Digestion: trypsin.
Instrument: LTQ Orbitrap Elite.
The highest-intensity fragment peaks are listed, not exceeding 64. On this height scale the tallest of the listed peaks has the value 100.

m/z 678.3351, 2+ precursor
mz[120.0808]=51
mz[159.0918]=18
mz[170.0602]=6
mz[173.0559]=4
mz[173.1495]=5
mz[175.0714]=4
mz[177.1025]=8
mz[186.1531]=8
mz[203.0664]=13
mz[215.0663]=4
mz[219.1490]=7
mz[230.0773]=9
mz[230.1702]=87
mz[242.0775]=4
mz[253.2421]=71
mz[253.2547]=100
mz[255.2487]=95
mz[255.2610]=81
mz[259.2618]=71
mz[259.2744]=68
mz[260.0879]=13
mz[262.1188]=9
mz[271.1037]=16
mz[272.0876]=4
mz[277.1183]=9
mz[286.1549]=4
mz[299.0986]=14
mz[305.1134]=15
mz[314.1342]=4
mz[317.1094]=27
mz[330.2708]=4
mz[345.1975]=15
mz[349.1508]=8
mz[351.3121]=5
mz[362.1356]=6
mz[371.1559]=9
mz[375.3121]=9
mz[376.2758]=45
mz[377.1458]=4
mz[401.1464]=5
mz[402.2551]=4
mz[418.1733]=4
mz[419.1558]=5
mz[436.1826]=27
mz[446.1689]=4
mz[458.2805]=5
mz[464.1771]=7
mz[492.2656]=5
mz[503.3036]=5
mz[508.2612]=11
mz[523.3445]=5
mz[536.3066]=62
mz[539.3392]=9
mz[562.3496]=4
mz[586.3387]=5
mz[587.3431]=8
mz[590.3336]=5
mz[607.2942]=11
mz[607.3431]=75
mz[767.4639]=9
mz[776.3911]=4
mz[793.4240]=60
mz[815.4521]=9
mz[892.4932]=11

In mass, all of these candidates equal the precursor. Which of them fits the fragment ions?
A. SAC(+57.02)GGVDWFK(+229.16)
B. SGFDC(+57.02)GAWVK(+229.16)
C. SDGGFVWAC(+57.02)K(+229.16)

It is C, SDGGFVWAC(+57.02)K(+229.16). Tally of matched b and y ions: 2 for A, 1 for B and 9 for C.

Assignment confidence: 99%
Peak annotations:
mz,ion
376.2758,y1
536.3066,y2
607.3431,y3
793.4240,y4
892.4932,y5
203.0664,b2
260.0879,b3
317.1094,b4
464.1771,b5
776.3911,y4-NH3
242.0775,b3-H2O
299.0986,b4-H2O
446.1689,b5-H2O
175.0714,a2
436.1826,a5
230.0773,internal-DGG
262.1188,internal-GGF
377.1458,internal-DGGF
120.0808,imm. F
159.0918,imm. W
230.1702,cleaved tag